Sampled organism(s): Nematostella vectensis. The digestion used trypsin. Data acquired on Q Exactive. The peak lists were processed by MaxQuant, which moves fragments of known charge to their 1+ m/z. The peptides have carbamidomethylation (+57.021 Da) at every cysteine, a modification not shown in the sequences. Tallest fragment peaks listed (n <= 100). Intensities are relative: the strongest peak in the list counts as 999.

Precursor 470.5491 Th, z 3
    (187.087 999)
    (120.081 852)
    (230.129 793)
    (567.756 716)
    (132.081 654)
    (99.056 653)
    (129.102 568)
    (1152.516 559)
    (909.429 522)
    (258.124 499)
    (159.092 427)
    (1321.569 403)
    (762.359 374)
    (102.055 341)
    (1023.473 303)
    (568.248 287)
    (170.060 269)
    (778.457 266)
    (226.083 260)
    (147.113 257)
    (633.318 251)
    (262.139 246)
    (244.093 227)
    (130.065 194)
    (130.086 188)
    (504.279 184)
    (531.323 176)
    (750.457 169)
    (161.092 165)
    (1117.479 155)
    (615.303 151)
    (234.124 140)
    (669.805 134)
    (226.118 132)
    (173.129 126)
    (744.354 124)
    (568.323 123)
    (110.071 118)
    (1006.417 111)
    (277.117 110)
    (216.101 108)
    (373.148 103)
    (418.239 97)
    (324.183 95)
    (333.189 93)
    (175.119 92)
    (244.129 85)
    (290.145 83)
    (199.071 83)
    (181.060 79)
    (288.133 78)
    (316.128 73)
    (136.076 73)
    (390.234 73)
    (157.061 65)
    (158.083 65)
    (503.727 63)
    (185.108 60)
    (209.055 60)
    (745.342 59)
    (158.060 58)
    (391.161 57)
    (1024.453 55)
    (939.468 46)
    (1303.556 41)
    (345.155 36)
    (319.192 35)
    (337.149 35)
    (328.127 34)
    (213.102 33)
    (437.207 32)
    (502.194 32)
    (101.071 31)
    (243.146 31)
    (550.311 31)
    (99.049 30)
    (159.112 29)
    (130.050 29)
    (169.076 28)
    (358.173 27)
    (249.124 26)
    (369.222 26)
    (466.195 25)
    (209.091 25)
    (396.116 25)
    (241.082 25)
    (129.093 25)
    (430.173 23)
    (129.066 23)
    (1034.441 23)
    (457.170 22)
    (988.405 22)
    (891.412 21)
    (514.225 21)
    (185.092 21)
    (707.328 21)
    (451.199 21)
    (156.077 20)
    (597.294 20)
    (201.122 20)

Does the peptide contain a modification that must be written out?
None.

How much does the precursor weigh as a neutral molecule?
By the relation M = (m/z − 1.00728) × 3, M is 1408.625 Da.

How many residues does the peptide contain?
Number of residues: 11.

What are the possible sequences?
AWENFEENKDK (99%)

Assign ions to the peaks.
102.055  imm(E)
120.081  imm(F)
129.102  y1-H2O
130.086  y1-NH3
147.113  y1
159.092  imm(W)
226.083  int. EN-H2O
230.129  a2
243.146  int. NK
244.093  int. EN
244.129  y2-H2O
249.124  int. FE-CO
258.124  b2
262.139  y2
277.117  int. FE
288.133  int. WE-CO
316.128  int. WE
358.173  int. NKD
373.148  int. ENF-H2O
390.234  y3
391.161  int. ENF
430.173  int. WEN
503.727  y8-NH3^2+
504.279  y4
567.756  y9-H2O^2+
568.248  y9-NH3^2+
615.303  y5-H2O
633.318  y5
669.805  y10^2+
744.354  y6-H2O
745.342  y6-NH3
762.359  y6
891.412  y7-H2O
909.429  y7
1023.473  y8
1152.516  y9
1321.569  y10-NH3

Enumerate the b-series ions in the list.
b2.

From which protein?
Uncharacterized protein (NEMVEDRAFT_v1g248130, A7SYQ0), residues 115 to 125.

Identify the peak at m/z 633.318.
m/z 633.318 is assigned as y5, that is, the last 5 residues (ENKDK), charge 1+.

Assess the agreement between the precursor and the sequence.
Error in ppm: -0.3 (calculated m/z 470.5492).